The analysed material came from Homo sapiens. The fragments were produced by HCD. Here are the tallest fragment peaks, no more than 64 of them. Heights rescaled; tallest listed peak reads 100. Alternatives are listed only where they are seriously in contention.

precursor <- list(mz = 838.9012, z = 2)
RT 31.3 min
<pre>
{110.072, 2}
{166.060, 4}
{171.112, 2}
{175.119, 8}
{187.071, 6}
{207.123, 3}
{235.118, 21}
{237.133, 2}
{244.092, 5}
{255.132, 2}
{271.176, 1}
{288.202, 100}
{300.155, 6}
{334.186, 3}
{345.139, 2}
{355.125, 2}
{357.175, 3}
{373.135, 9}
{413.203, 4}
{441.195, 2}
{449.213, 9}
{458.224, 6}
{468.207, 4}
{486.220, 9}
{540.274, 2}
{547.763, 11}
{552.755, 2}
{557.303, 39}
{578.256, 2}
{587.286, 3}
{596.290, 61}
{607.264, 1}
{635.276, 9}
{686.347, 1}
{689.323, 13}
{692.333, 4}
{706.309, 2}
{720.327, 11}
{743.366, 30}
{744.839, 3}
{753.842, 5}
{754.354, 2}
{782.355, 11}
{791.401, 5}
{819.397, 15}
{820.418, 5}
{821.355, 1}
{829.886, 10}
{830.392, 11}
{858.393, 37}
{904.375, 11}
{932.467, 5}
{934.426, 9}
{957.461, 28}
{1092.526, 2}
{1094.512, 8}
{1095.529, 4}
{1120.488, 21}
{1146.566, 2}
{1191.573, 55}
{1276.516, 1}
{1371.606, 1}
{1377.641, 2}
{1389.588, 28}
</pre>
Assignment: IGEGEPHVDGEPGDLR
Confidence: very high
Alternative assignments: n/a
Molecular formula: C70H109N21O27
Monoisotopic mass: 1675.7802 Da
Source protein: DnaJ homolog subfamily B member 11 (DNAJB11, Q9UBS4)
Location: 225-240
Residues whose order the peaks leave open: P12-D14
Identified fragments:
* 175.119 = y1
* 288.202 = y2
* 557.303 = y5
* 686.347 = y6
* 743.366 = y7
* 858.393 = y8
* 957.461 = y9
* 1094.512 = y10
* 547.763 = y10++
* 1191.573 = y11
* 596.290 = y11++
* 1377.641 = y13
* 689.323 = y13++
* 753.842 = y14++
* 782.355 = y15++
* 171.112 = b2
* 300.155 = b3
* 357.175 = b4
* 486.220 = b5
* 720.327 = b7
* 819.397 = b8
* 934.426 = b9
* 1120.488 = b11
* 1389.588 = b14
* 271.176 = y2-NH3
* 540.274 = y5-NH3
* 587.286 = y11-H2O++
* 744.839 = y14-H2O++
* 468.207 = b5-H2O
* 458.224 = a5
* 692.333 = a7
* 791.401 = a8
* 829.886 = precursor-H2O++
* 187.071 = GE internal
* 207.123 = PH-CO internal
* 235.118 = PH internal
* 237.133 = HV internal
* 244.092 = GEG internal
* 334.186 = PHV internal
* 373.135 = GEGE internal
* 449.213 = PHVD internal
* 635.276 = PHVDGE internal
* 110.072 = imm(H)
* 830.392 = precursor-H2O++ iso1